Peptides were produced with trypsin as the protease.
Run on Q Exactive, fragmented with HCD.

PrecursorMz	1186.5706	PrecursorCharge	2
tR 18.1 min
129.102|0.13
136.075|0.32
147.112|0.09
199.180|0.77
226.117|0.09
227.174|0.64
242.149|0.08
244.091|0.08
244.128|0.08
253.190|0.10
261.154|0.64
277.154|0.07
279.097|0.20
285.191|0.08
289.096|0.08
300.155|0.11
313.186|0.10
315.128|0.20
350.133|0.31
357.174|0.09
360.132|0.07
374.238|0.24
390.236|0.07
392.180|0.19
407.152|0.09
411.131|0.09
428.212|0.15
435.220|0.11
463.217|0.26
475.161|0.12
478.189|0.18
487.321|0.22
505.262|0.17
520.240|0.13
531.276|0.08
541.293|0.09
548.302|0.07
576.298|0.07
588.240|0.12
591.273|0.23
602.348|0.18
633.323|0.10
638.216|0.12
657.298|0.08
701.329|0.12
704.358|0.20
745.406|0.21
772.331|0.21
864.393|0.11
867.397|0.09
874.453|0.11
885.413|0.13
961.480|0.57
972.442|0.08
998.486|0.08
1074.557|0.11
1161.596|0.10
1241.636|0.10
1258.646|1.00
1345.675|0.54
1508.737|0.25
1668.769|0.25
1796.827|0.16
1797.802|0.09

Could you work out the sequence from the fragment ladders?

The precursor m/z of 1186.5706 at charge 2+ translates to a neutral mass of 2371.127 Da.

y series read C-terminus first; origin at water plus a proton (19.018):
y1 147.112: +128.094 = K
y2 261.154: +114.042 = N
y3 374.238: +113.084 = L/I
y4 487.321: +113.083 = L/I
y5 602.348: +115.027 = D
y6 745.406: +143.058 = E(+14.02)
y7 874.453: +129.047 = E
y8 961.480: +87.027 = S
y9 1074.557: +113.077 = L/I
y10 1161.596: +87.039 = S
y11 1258.646: +97.050 = P
y12 1345.675: +87.029 = S
y13 1508.737: +163.062 = Y
y14 1668.769: +160.032 = C(+57.02)
y 1796.827: +128.058 = a mass that would fit Q, or A + G
Going from the last y ion to the whole peptide (MH+): 575.31 = a gap (residues unknown)

Reading the b ions from the N-terminus, with a proton (1.007) as the start:
b2 227.174: +226.167 = perhaps L/I + L/I
b3 390.236: +163.062 = Y
b4 505.262: +115.026 = D
b5 576.298: +71.036 = A
b6 633.323: +57.025 = G
b7 704.358: +71.035 = A
b8 864.393: +160.035 = C(+57.02)

These steps get as far as [gap 226.167]YDAGAC[+57.0215]YSPSLSEE[+14.0157]DLLNK, leaving the gaps open. L = Leu or Ile.

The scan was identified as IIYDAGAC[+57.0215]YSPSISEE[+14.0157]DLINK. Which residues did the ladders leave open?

II weighs 226.168, for the gap of 226.167.
Total: 2371.125 Da calculated, 2371.127 Da from the precursor.

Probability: 90%
Ions assigned: 1258.646: y11 | 199.180: a2 | 227.174: b2 | 261.154: y2 | 961.480: y8 | 1345.675: y12 | 136.075: imm Y | 350.133: internal-YDA | 463.217: internal-IYDA | 1508.737: y13 | 1668.769: y14 | 374.238: y3 | 487.321: y4 | 745.406: y6 | 704.358: b7 | 315.128: internal-DAGA | 279.097: internal-YD | 392.180: internal-IYD | 602.348: y5 | 505.262: b4 | 1796.827: y16 | 129.102: y1-H2O | 874.453: y7 | 864.393: b8 | 1074.557: y9 | 633.323: b6 | 1161.596: y10 | 407.152: internal-YDAG | 147.112: y1 | 411.131: internal-C[+57.0215]YS | 244.128: y2-NH3 | 289.096: internal-GAC[+57.0215] | 244.091: internal-DAG | 360.132: internal-AGAC[+57.0215] | 576.298: b5 | 390.236: b3 | 277.154: internal-IY | 548.302: a5